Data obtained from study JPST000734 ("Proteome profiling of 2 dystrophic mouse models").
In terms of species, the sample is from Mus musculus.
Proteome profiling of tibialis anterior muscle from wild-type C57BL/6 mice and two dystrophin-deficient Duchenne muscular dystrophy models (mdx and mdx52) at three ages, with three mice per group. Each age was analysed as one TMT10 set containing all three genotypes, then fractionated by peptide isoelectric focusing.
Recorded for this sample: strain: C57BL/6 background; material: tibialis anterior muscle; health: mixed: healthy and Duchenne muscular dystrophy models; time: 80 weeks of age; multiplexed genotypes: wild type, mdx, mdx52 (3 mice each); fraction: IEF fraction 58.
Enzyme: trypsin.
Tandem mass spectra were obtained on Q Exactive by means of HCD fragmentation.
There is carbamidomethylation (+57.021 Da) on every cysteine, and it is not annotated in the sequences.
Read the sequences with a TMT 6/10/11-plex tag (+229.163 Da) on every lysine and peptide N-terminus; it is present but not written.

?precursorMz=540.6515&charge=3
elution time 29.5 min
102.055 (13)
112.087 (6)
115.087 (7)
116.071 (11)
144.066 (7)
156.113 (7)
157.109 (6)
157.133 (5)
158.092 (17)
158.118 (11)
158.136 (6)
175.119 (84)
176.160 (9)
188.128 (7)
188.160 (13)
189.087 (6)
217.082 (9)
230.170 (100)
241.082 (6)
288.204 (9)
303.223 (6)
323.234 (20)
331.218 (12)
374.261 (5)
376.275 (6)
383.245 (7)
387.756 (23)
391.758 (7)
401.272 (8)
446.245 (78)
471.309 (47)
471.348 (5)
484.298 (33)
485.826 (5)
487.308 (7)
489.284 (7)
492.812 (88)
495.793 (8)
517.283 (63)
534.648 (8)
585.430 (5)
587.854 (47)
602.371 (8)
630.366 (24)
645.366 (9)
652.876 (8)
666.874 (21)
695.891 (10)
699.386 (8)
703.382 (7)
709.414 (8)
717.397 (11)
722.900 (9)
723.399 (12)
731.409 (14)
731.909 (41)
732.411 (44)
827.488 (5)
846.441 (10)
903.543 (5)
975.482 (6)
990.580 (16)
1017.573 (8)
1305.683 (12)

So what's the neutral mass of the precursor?
The value is 1618.933 Da, the product of (m/z − 1.00728) and 3.

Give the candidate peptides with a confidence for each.
#1 TDAISEEKLR [99%]

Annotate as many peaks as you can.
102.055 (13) imm(E)
112.087 (6) imm(R-NH3)
115.087 (7) ?
116.071 (11) ?
144.066 (7) ?
156.113 (7) ?
157.109 (6) y1-H2O
157.133 (5) ?
158.092 (17) y1-NH3
158.118 (11) ?
158.136 (6) ?
175.119 (84) y1
176.160 (9) ?
188.128 (7) ?
188.160 (13) ?
189.087 (6) internal SE-CO
217.082 (9) internal SE
230.170 (100) intact tag
241.082 (6) ?
288.204 (9) y2
303.223 (6) a1
323.234 (20) y3^2
331.218 (12) b1
374.261 (5) ?
376.275 (6) ?
383.245 (7) ?
387.756 (23) y4^2
391.758 (7) ?
401.272 (8) ?
446.245 (78) b2
471.309 (47) ?
471.348 (5) internal KL
484.298 (33) ?
485.826 (5) ?
487.308 (7) internal EK
489.284 (7) a3
492.812 (88) ?
495.793 (8) y6^2
517.283 (63) b3
534.648 (8) precursor-H2O^3
585.430 (5) ?
587.854 (47) y8^2
602.371 (8) a4
630.366 (24) b4
645.366 (9) y9^2
652.876 (8) ?
666.874 (21) b8^2
695.891 (10) ?
699.386 (8) b5-H2O
703.382 (7) internal SEEK
709.414 (8) ?
717.397 (11) b5
722.900 (9) ?
723.399 (12) ?
731.409 (14) ?
731.909 (41) ?
732.411 (44) ?
827.488 (5) ?
846.441 (10) b6
903.543 (5) y5
975.482 (6) b7
990.580 (16) y6
1017.573 (8) ?
1305.683 (12) ?

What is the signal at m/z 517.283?
Peak at m/z 517.283, assigned b3: the first 3 residues (TDA), charge 1+.

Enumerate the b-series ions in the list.
b1, b2, b3, b4, b5, b6, b7 and b8.

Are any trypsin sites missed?
The enzyme failed to cut after K8, giving a count of 1.